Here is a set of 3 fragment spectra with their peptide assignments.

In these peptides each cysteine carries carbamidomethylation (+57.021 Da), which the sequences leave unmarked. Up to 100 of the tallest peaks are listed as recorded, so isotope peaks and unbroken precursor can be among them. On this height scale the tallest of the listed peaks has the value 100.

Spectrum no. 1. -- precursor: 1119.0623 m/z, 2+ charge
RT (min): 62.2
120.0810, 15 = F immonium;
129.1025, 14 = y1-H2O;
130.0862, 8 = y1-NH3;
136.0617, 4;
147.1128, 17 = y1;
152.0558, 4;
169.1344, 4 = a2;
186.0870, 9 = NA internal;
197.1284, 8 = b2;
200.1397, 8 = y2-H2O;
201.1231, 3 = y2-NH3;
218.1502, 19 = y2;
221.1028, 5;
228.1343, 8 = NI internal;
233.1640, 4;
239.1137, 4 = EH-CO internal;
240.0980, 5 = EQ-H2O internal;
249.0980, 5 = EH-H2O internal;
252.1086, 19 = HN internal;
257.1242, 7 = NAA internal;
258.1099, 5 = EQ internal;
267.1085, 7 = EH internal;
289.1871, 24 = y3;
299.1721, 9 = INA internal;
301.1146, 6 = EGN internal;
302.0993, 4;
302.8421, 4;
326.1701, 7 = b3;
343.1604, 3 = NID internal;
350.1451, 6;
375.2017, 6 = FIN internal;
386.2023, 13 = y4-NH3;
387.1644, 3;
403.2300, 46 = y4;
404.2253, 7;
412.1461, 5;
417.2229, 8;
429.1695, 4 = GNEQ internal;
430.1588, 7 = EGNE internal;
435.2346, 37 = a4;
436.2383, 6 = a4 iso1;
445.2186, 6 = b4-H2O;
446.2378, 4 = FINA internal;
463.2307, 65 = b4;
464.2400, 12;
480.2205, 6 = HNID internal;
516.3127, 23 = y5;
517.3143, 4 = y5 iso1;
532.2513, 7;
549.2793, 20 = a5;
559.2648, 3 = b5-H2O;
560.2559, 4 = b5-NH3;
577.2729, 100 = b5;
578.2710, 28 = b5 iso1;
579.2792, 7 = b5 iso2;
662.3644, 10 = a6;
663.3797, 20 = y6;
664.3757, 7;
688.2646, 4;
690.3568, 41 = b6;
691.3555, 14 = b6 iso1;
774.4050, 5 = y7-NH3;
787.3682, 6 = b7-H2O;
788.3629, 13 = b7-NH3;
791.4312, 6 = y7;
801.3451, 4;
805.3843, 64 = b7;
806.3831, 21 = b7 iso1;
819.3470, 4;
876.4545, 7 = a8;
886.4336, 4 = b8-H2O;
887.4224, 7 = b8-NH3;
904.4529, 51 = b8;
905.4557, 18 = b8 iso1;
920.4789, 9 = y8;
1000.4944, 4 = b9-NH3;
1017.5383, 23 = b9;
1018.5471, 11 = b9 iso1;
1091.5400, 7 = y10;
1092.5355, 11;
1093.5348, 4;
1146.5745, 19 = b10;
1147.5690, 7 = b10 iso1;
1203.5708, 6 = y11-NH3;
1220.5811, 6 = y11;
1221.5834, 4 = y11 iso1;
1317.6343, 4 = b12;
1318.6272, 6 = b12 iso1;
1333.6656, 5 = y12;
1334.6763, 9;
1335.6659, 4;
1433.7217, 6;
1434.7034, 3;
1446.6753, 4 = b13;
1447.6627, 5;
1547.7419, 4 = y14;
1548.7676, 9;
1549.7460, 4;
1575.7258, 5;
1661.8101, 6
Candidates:
#1 (+26.02)-LGEHNIDVLEGNEQFINAAK (confidence 0.90)
PTMs: an acetaldehyde adduct on the N-terminus
Cleavages seen: 17 of 19
Precursor neutral mass: 2236.110 Da

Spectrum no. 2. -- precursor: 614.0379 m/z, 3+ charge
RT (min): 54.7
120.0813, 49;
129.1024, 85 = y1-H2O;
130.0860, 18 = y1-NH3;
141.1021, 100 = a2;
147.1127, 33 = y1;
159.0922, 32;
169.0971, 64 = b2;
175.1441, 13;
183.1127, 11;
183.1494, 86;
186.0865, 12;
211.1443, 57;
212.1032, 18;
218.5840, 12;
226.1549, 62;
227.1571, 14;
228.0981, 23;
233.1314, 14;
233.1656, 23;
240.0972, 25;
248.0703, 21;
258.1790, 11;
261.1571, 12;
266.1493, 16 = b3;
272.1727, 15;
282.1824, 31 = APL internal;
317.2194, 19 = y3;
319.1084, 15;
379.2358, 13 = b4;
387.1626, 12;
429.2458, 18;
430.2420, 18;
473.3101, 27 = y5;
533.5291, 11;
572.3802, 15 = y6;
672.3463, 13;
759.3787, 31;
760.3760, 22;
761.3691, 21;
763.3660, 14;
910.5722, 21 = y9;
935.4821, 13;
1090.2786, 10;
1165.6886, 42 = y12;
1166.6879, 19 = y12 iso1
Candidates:
#1 (+26.02)-AAPLAPKPGTPLQVGVGLK (confidence 0.90)
PTMs: an acetaldehyde adduct on the N-terminus
Cleavages seen: 9 of 18
Precursor neutral mass: 1839.092 Da

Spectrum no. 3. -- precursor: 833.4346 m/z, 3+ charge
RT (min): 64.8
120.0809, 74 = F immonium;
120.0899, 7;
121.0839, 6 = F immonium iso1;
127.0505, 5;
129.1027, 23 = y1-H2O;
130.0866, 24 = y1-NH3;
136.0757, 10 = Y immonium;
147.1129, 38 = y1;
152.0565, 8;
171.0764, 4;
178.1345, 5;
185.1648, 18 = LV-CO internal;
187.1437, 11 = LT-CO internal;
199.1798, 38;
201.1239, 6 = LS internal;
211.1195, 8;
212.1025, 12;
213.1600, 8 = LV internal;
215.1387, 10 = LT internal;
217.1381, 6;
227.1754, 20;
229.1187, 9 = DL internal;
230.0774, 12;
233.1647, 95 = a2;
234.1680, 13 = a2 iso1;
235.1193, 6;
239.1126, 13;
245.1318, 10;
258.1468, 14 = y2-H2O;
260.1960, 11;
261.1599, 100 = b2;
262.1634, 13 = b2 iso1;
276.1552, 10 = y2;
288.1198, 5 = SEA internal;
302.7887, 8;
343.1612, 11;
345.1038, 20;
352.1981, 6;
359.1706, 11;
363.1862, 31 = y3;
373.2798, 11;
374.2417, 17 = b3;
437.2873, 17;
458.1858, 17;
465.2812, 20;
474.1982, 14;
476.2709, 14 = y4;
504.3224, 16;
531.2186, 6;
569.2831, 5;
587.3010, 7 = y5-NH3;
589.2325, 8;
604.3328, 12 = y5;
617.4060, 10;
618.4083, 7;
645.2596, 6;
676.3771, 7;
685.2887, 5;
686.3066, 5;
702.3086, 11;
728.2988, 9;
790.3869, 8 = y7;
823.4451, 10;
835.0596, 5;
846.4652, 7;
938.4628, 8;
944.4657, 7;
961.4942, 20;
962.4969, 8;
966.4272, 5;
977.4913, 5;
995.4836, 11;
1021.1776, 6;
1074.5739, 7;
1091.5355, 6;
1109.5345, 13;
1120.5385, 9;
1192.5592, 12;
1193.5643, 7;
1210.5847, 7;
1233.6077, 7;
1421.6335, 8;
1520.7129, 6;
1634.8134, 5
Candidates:
#1 IFLVGSEALYREDLTADQLSEK via the M+1 peak (confidence 0.90)
PTMs: none
Formula: C111H177N27O38
Cleavages seen: 8 of 21
Precursor neutral mass: 2497.282 Da (M+1 peak)

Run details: Digestion was done with trypsin. MS instrument: Q Exactive HF.